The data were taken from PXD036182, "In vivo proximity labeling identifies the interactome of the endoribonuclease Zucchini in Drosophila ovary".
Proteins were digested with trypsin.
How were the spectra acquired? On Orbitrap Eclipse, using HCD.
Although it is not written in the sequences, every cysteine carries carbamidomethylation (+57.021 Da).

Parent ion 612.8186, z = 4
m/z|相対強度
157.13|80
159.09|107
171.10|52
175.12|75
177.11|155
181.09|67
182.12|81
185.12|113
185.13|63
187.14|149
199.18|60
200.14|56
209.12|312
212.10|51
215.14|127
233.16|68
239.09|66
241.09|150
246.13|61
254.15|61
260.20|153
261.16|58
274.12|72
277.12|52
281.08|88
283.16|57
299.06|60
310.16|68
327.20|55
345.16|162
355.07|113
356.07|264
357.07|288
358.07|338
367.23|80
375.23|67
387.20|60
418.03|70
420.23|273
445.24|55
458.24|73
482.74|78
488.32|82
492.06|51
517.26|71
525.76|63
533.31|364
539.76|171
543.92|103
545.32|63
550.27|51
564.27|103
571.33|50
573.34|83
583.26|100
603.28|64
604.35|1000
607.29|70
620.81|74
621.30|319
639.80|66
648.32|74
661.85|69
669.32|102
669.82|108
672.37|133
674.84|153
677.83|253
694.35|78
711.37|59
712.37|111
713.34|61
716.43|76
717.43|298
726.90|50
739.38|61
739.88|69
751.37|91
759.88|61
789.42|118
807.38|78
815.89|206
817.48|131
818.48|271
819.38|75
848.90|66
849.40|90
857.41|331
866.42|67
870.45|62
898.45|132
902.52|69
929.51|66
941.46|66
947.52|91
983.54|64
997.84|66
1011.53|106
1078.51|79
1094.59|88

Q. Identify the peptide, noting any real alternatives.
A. NPSRPQFNHYLFETLALCIK
Chance of being right: 0.99

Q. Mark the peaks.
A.
| m/z | ion |
|---|---|
| 212.10 | b2 |
| 260.20 | y2 |
| 345.16 | int ALC |
| 387.20 | int LCI |
| 420.23 | y3 |
| 458.24 | int LALC |
| 533.31 | y4 |
| 539.76 | b9 2+ |
| 604.35 | y5 |
| 621.30 | b10 2+ |
| 669.32 | b11-NH3 2+ |
| 669.82 | b11-NH3 2+ isotope |
| 677.83 | b11 2+ |
| 717.43 | y6 |
| 751.37 | b12 2+ |
| 807.38 | b13-NH3 2+ |
| 815.89 | b13 2+ |
| 818.48 | y7 |
| 857.41 | b14-H2O 2+ |
| 866.42 | b14 2+ |
| 929.51 | y8-H2O |
| 941.46 | b8 |
| 947.52 | y8 |
| 1078.51 | b9 |
| 1094.59 | y9 |

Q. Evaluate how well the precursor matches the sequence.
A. The deviation from the calculated m/z of 612.8178 is +1.3 ppm.

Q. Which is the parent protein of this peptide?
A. Exportin-2 (Cse1, Q9XZU1), residues 611 to 630.

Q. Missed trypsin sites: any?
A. No.

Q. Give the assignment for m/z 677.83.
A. The peak at m/z 677.83 is assigned to b11 2+, which represents the first 11 residues (NPSRPQFNHYL), charge 2+.